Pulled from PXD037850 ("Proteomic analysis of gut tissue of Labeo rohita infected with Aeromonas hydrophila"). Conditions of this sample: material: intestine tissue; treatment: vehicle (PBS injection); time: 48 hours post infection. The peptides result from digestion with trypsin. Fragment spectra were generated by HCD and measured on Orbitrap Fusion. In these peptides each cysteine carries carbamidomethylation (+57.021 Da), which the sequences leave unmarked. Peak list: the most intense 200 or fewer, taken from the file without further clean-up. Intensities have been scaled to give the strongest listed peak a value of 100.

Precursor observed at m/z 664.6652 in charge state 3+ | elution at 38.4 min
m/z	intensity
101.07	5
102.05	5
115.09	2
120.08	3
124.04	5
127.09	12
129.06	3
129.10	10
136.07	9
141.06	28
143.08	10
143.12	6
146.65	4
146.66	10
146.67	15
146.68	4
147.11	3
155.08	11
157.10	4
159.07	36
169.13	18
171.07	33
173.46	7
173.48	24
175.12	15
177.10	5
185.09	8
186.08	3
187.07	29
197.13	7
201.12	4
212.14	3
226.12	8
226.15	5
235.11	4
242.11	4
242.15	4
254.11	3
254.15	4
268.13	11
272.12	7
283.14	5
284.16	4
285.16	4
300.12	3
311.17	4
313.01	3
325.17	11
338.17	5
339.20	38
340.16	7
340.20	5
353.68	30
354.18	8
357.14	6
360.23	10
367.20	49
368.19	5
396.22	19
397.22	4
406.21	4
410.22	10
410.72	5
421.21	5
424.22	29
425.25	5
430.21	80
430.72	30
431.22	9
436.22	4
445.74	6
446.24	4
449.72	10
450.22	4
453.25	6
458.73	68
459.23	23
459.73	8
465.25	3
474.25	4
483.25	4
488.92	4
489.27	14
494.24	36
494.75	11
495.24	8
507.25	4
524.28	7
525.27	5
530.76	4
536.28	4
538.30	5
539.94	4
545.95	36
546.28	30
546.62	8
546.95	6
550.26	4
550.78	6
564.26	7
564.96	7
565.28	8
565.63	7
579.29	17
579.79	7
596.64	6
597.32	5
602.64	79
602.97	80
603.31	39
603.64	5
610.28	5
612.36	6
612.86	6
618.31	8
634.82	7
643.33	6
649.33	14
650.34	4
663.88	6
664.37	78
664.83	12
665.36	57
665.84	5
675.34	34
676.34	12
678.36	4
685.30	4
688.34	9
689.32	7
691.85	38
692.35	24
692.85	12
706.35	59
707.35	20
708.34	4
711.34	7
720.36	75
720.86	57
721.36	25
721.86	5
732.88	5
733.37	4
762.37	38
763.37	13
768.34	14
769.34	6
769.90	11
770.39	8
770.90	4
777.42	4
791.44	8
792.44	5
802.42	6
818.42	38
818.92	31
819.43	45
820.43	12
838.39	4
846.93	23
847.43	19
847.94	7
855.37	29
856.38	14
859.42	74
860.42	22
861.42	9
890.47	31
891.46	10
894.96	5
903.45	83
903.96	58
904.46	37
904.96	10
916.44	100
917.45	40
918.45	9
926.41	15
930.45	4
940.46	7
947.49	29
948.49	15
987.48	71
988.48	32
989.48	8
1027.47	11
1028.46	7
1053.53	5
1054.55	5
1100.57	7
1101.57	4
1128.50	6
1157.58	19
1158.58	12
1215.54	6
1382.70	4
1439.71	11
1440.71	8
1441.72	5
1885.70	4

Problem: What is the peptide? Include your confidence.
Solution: {"GEP(ox)GPVGPQGLAGPSGEEGKR": 0.90}

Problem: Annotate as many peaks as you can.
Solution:
y1 175.12
y3 360.23
y4 489.27
y5 618.31
y6 675.34
y6 2+ 338.17
y7 762.37
y8 859.42
y8 2+ 430.21
y9 916.44
y9 2+ 458.73
y10 987.48
y10 2+ 494.24
y11 1100.57
y11 2+ 550.78
y12 1157.58
y12 2+ 579.29
y13 2+ 643.33
y14 1382.70
y14 2+ 691.85
y15 1439.71
y15 2+ 720.36
y16 2+ 769.90
y17 2+ 818.42
y18 2+ 846.93
y18 3+ 564.96
y19 2+ 903.45
y19 3+ 602.64
b2 187.07
b3 300.12
b4 357.14
b7 610.28
y8-H2O 2+ 421.21
y9-H2O 2+ 449.72
y13-NH3 2+ 634.82
b8-H2O 689.32
a2 159.07
a3 272.12
int GP-CO 127.09
int AG 129.06
int VG-CO 129.10
int P(ox)G-CO 143.08
int GP 155.08
int VG 157.10
int PV-CO 169.13
int P(ox)G 171.07
int PS 185.09
int PV 197.13
int PQ 226.12
int GPS 242.11
int GLA 242.15
int GPV 254.15
int P(ox)GP 268.13
int GPQ 283.14
int GPVG 311.17
int LAGP 339.20
int GPQG 340.16
int P(ox)GPV 367.20
int PQGL 396.22
int P(ox)GPVG 424.22
int PQGLAG 524.28
int PVGPQG 536.28
immonium Q 101.07
immonium E 102.05
int LAGP isotope 340.20
y8 2+ isotope 430.72
y8 2+ 2nd isotope 431.22
y9-H2O 2+ isotope 450.22
y9 2+ isotope 459.23
y9 2+ 2nd isotope 459.73
y10 2+ isotope 494.75
y10 2+ 2nd isotope 495.24
y18 3+ isotope 565.28
y12 2+ isotope 579.79
y19 3+ isotope 602.97
y19 3+ 2nd isotope 603.31
y19 3+ 3rd isotope 603.64
y6 isotope 676.34
y14 2+ isotope 692.35
y14 2+ 2nd isotope 692.85
y15 2+ isotope 720.86
y15 2+ 2nd isotope 721.36
y15 2+ 3rd isotope 721.86
y7 isotope 763.37
y17 2+ isotope 818.92
y17 2+ 2nd isotope 819.43
y18 2+ isotope 847.43
y18 2+ 2nd isotope 847.94
y8 isotope 860.42
y8 2nd isotope 861.42
y19 2+ isotope 903.96
y19 2+ 2nd isotope 904.46
y19 2+ 3rd isotope 904.96
y9 isotope 917.45
y9 2nd isotope 918.45
y10 isotope 988.48
y10 2nd isotope 989.48
y11 isotope 1101.57
y12 isotope 1158.58
y15 isotope 1440.71
y15 2nd isotope 1441.72